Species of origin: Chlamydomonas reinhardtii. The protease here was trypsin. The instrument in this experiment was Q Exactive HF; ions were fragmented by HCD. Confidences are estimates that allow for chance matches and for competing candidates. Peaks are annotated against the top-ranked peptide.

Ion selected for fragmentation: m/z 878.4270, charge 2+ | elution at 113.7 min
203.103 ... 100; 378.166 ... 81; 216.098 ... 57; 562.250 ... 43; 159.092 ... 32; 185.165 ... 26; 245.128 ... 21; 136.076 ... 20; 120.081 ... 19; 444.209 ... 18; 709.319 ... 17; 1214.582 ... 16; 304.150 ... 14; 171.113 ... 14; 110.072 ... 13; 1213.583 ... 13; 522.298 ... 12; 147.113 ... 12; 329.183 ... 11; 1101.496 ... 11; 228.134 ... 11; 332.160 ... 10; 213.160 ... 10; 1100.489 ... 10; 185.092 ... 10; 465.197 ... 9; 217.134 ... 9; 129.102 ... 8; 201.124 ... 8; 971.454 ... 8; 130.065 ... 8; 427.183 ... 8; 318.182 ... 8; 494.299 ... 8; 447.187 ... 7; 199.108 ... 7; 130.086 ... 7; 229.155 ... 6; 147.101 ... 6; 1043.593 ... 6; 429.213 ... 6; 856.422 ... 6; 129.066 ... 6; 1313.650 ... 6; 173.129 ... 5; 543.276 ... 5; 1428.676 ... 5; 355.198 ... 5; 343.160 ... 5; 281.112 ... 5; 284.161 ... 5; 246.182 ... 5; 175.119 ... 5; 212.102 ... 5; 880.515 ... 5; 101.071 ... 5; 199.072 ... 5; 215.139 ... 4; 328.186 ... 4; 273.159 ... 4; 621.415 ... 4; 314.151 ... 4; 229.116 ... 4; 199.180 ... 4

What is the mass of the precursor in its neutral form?
The calculation (m/z − 1.00728) × 2 returns 1754.839 Da.

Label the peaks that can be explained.
y1 +K 147.113
y2 +V 246.182
y4 +TF 494.299
y8 856.422
y9 +D 971.454
y10 +E 1100.489
y11 +L 1213.583
b2 +TN 216.098
b3 +L 329.183
b4 +D 444.209
b5 +V 543.276
y1-H2O 129.102
y1-NH3 130.086
y2-NH3 229.155
b2-NH3 199.072
b4-NH3 427.183
int(LDV) 328.186
int(NLD) 343.160
imm(F) 120.081
y10 isotope 1101.496
y11 isotope 1214.582

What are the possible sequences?
TNLDVLEDSSGMTFVK
P(correct): 0.99